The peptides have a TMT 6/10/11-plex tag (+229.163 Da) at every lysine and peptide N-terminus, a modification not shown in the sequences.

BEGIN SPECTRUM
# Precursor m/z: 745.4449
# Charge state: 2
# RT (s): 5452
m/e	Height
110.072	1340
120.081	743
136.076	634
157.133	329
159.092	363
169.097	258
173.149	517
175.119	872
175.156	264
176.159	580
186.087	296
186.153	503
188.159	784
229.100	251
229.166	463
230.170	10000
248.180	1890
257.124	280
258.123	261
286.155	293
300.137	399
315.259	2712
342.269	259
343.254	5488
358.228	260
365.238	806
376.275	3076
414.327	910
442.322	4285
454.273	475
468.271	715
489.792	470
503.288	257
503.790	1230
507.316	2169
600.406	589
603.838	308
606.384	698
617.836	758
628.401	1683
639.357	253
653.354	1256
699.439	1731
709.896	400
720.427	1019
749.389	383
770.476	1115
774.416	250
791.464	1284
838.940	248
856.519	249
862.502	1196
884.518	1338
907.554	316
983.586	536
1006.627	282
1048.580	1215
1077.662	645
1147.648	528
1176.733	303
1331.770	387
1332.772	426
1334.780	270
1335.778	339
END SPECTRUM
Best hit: LVWAANVMK (prob. 99%)
Modified residues: only the fixed ones | Calculated mass: 1488.8892 Da | Error: -9.4 ppm | Bond coverage: 8 of 8 | Protein match: Nebulin (NEB, F6U1P4)
Assigned peaks: tag ion = 230.170, b1 = 343.254, b2 = 442.322, y1 = 376.275, a1 = 315.259, y2 = 507.316, b4 = 699.439, b3 = 628.401, b6 = 884.518, y5 = 791.464, y7 = 1048.580, y6 = 862.502, b5 = 770.476, y4 = 720.427, a2 = 414.327, y3 = 606.384, a3 = 600.406, b7 = 983.586, y8 = 1147.648, imm(W) = 159.092, int(AN) = 186.087, int(VW) = 286.155, int(AAN) = 257.124, int(WA) = 258.123, a6 = 856.519

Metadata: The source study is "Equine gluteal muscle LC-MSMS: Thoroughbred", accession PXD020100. Sample organism: Equus caballus. Conditions of this sample: strain: Thoroughbred; material: gluteus medius muscle; mixed groups: 5 RER-susceptible and 5 control horses in one TMT11 multiplex. Protease used: trypsin. Tandem mass spectra were obtained on Q Exactive HF.